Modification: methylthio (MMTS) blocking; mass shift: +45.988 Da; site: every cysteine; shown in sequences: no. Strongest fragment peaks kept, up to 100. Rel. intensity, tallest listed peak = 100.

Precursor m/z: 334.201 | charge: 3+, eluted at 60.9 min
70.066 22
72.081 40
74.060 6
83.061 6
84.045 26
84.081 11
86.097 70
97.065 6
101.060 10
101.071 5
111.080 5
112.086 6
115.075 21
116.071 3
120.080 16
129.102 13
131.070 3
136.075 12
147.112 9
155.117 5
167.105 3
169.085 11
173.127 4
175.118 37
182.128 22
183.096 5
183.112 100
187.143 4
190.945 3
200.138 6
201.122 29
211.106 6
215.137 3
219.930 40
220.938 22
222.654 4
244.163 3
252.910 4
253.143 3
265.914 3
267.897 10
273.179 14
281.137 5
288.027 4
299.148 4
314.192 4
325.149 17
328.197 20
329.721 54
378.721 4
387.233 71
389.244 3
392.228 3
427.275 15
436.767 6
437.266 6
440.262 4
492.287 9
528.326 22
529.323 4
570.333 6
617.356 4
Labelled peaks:
m/z 175.12: y1+ +R
m/z 222.65: y3++ +LR
m/z 273.18: y4++ +T
m/z 329.72: y5++ +L
m/z 387.23: y6++ +D
m/z 436.77: y7++ +V
m/z 314.19: y2-NH3+
m/z 427.28: y3-NH3+
m/z 528.33: y4-NH3+
m/z 378.72: y6-NH3++
m/z 211.11: b2-NH3+
m/z 325.15: b3-H2O+
m/z 101.07: a1+
m/z 200.14: a2+
m/z 328.20: precursor-H2O+++
m/z 187.14: LT-CO internal
m/z 215.14: LT internal
m/z 72.08: V immonium
m/z 74.06: T immonium
m/z 84.05: Q-NH3 immonium
m/z 86.10: L/I immonium
m/z 112.09: R-NH3 immonium
m/z 437.27: y7++ M+1
ID: QVDLTLRR
Match probability: 99%
PTMs: none | Monoisotopic mass: 999.5825 Da | Explained intensity: 50% | Bond coverage: 6 of 7 | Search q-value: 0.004 | From protein: Histidine permease (HIP1, P06775) | Protein positions: 572-579 | Taxon: Saccharomyces cerevisiae

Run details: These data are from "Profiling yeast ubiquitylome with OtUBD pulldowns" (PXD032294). The sample analysed here came from Saccharomyces cerevisiae. Cleavage enzyme: trypsin. Spectra were acquired on Q Exactive.